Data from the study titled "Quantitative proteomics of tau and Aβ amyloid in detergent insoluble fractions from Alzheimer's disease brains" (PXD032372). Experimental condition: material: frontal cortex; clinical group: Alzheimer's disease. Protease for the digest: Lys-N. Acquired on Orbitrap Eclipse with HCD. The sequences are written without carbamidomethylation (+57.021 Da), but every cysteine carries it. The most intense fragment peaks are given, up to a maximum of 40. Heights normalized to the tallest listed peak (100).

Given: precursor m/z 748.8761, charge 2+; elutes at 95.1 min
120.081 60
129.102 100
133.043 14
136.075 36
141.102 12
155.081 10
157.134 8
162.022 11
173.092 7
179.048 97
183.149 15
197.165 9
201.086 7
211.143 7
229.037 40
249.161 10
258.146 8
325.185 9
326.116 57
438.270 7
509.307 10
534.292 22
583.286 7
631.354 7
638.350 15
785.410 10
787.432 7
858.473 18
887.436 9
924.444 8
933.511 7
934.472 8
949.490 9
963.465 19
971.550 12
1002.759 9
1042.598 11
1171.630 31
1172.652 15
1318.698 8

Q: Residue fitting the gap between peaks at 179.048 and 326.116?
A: Gap: 147.068 | Match: phenylalanine (F) | Residue mass: 147.068

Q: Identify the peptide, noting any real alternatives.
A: KEYLPIGGLAEFC
Conf.: secure, 99%
Runners-up: none

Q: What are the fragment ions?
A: 179.048 y1 +C, 326.116 y2 +F, 963.465 y9, 258.146 b2 +KE, 534.292 b4 +YL, 631.354 b5 +P, 858.473 b8 +IGG, 971.550 b9 +L, 1042.598 b10 +A, 1171.630 b11 +E, 1318.698 b12 +F, 173.092 internal-AE-CO, 183.149 internal-LP-CO, 201.086 internal-AE, 211.143 internal-LP, 325.185 internal-PIGG, 438.270 internal-PIGGL, 509.307 internal-PIGGLA, 120.081 immonium F, 133.043 immonium C(cam), 136.075 immonium Y